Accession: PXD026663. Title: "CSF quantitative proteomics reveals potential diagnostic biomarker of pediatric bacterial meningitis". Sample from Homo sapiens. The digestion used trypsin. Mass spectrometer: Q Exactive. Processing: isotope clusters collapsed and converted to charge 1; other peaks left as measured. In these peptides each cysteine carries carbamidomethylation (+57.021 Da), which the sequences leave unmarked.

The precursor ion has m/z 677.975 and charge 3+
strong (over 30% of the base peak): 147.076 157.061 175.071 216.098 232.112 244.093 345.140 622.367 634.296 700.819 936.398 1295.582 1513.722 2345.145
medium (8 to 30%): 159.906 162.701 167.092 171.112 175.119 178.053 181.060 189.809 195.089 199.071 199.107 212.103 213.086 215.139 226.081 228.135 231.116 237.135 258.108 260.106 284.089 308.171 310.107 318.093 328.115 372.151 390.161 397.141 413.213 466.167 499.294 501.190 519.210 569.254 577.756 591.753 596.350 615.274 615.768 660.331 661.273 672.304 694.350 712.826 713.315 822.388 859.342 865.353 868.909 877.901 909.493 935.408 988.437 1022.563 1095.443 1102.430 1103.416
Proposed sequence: SSSQELGLKDQEDSDGHLS
Confidence: 99%
Mods: none
Formula: C81H130N24O37
Matched intensity: 36%
Bond coverage: 10 of 18
From protein: SPARC-like protein 1 (SPARCL1, Q14515)
Protein positions: 90-108
Taxon: Homo sapiens
Specificity: one end was not made by the enzyme
Marked peaks: a(2)+ at 147.076; b(2)-H2O+ at 157.061; b(2)+ at 175.071; b(3)-H2O+ at 244.093; int. GHL at 308.171; int. DSD at 318.093; int. SQE at 345.140; b(4)-H2O+ at 372.151; b(4)+ at 390.161; y(4)+ at 413.213; b(5)-H2O+ at 501.190; b(5)+ at 519.210; y(6)+ at 615.274; y(11)++ at 615.768; y(12)++ at 672.304; y(13)++ at 700.819; y(8)+ at 859.342; y(10)+ at 1102.430; y(14)+ at 1513.722